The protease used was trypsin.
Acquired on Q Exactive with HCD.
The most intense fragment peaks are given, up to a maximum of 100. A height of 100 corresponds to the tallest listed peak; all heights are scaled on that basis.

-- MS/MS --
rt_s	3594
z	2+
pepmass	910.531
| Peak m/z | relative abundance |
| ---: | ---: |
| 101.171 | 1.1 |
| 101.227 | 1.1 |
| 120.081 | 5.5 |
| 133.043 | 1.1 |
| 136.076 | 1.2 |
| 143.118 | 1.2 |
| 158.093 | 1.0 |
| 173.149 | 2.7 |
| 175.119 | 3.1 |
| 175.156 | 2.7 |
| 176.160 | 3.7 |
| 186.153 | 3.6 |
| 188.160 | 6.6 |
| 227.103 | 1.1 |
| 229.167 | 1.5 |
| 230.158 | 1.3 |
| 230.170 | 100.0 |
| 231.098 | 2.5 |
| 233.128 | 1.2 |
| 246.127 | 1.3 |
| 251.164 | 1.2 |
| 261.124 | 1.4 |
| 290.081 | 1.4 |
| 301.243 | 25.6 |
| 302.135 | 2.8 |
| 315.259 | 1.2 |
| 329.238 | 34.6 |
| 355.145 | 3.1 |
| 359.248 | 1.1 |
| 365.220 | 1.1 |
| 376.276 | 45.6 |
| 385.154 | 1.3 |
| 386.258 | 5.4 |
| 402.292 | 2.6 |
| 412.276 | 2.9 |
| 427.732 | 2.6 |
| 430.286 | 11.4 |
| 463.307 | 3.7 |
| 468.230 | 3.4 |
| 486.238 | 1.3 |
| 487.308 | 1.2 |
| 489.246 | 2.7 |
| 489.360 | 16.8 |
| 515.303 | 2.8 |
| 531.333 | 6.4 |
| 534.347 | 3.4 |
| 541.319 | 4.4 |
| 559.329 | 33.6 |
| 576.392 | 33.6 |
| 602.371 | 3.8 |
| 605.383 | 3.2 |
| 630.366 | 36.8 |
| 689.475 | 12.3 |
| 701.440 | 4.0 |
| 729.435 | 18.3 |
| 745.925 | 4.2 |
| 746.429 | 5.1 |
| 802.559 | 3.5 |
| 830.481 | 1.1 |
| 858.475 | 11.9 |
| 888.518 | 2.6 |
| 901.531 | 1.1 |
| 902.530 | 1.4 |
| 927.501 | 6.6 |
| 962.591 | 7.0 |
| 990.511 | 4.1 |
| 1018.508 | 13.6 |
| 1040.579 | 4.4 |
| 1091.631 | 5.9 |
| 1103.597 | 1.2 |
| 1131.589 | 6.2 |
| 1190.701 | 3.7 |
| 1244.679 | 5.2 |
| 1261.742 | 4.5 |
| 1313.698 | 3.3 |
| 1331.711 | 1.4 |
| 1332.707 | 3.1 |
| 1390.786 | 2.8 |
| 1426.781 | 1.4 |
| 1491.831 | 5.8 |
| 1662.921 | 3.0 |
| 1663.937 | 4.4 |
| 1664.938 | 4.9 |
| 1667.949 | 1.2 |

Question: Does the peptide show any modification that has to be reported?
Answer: Yes, list a TMT 6/10/11-plex tag on the N-terminus, carbamidomethylation on C7 and a TMT 6/10/11-plex tag on K12.

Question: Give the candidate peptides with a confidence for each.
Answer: [+229.1629]-VTEAVEC[+57.0215]LLSLK[+229.1629] (prob. 0.99)

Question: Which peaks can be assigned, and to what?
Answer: 230.17 = intact tag | 376.28 = y1 | 630.37 = b4 | 329.24 = b1 | 576.39 = y3 | 559.33 = b3 | 301.24 = a1 | 729.44 = b5 | 489.36 = y2 | 1018.51 = b7 | 689.48 = y4 | 858.48 = b6 | 430.29 = b2 | 962.59 = y6 | 531.33 = a3 | 1131.59 = b8 | 1091.63 = y7 | 1491.83 = y11 | 1244.68 = b9 | 1261.74 = y9 | 541.32 = b3-H2O | 990.51 = a7 | 701.44 = a5 | 602.37 = a4 | 1190.70 = y8 | 802.56 = y5 | 1313.70 = b10-H2O | 412.28 = b2-H2O | 1390.79 = y10 | 302.14 = int(TEA) | 402.29 = a2 | 231.10 = int(TE) | 290.08 = int(EC[+57.0215]) | 1426.78 = b11-H2O | 1331.71 = b10 | 1103.60 = a8 | 901.53 = p-H2O²⁺ | 830.48 = a6 | 359.25 = y1-NH3 | 133.04 = imm. C(cam)

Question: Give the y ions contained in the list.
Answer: y1, y2, y3, y4, y5, y6, y7, y8, y9, y10 and y11.

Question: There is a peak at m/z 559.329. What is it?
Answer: m/z 559.329 is b3: the first 3 residues (VTE), charge 1+.

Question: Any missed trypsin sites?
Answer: The peptide contains none.